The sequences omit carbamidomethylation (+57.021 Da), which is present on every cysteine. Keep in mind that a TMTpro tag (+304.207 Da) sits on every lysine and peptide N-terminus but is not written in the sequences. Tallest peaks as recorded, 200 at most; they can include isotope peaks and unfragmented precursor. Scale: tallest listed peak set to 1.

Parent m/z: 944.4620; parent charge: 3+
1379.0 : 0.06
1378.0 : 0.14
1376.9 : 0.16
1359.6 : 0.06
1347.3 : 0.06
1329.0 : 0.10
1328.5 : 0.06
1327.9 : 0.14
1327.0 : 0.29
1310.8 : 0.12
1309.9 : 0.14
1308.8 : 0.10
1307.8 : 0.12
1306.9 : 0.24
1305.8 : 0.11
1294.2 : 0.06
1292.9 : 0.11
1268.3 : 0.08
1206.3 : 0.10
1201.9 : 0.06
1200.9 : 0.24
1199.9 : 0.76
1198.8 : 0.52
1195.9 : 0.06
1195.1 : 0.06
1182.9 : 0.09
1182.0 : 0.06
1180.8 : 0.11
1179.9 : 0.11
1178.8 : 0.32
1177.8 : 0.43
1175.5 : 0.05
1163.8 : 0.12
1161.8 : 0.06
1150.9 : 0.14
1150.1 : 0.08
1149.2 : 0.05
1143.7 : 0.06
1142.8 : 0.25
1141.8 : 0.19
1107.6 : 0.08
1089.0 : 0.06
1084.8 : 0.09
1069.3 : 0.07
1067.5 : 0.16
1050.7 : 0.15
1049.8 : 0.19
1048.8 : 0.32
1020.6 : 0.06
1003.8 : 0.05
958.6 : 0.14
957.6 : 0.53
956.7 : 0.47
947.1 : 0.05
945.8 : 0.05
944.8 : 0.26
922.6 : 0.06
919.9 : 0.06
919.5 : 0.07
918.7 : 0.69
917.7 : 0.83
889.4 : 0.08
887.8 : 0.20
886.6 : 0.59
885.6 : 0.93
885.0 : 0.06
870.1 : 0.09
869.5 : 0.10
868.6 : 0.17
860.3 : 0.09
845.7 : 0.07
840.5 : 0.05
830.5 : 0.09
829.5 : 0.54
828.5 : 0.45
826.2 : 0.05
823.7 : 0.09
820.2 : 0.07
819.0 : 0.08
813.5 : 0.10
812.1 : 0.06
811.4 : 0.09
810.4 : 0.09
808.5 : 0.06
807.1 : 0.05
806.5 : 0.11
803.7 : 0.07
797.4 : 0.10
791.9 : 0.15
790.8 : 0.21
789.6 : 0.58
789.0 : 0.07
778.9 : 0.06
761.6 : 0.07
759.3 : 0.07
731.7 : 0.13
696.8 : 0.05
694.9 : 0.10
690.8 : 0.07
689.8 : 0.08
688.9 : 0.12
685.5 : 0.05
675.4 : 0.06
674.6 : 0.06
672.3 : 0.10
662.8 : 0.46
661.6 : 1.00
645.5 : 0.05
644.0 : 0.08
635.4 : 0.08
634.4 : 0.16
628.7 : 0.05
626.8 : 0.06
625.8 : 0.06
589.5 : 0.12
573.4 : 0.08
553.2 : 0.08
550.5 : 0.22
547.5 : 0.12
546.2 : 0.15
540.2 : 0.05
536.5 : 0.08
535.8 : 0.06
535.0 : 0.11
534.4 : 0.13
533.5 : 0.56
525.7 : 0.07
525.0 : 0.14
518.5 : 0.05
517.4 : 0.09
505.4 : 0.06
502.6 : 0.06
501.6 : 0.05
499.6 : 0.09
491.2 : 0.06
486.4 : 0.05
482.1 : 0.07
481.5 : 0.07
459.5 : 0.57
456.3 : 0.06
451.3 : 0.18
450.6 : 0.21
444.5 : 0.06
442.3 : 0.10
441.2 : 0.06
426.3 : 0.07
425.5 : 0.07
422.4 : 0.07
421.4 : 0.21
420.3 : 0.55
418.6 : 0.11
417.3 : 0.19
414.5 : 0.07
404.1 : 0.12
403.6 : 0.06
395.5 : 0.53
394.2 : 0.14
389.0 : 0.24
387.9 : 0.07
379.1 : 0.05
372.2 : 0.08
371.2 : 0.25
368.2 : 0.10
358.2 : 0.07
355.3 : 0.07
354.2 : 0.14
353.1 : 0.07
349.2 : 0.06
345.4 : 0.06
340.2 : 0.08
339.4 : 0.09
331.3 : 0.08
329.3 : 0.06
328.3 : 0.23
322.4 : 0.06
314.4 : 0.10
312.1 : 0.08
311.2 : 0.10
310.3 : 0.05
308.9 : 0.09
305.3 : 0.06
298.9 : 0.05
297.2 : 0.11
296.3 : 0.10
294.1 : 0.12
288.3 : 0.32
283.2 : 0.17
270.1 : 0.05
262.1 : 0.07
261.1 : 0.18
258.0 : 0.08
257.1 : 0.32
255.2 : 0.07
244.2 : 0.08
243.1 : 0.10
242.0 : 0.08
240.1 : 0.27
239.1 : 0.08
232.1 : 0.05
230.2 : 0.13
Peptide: DLQEQMEQAQQGGQAGPGQEELR (90%)
PTMs: only the fixed ones | Elemental formula: C109[13C]7H188N34[15N]2O44S | Theoretical neutral mass: 2830.3476 Da | Precursor error: +5.8 ppm | Precursor neutral mass: 2830.364 Da | Stretches of unproven order: E4-Q5, M6-Q11, Q19-E20, L22-R23
Fragment assignments:
661.6 → b3
885.6 → y8
886.6 → y8 isotope
533.5 → b2
420.3 → b1
957.6 → y18 2+
1198.8 → y12
956.7 → y9
828.5 → y7
288.3 → y2
421.4 → b1 isotope
417.3 → y3
868.6 → y8-NH3
731.7 → y6
534.4 → b2 isotope
869.5 → y8-NH3 isotope
1084.8 → y10
1150.1 → y21 2+
674.6 → y5

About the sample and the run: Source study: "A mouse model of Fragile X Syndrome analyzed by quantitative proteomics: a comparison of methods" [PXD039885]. Sample source (organism): Mus musculus. Experimental condition: material: cerebellum; tmt mix: wild type and Fmr1 knockout. Enzyme used for proteolysis: trypsin. Acquired on Orbitrap Eclipse with HCD. Fragment m/z values are accurate only to about 0.5.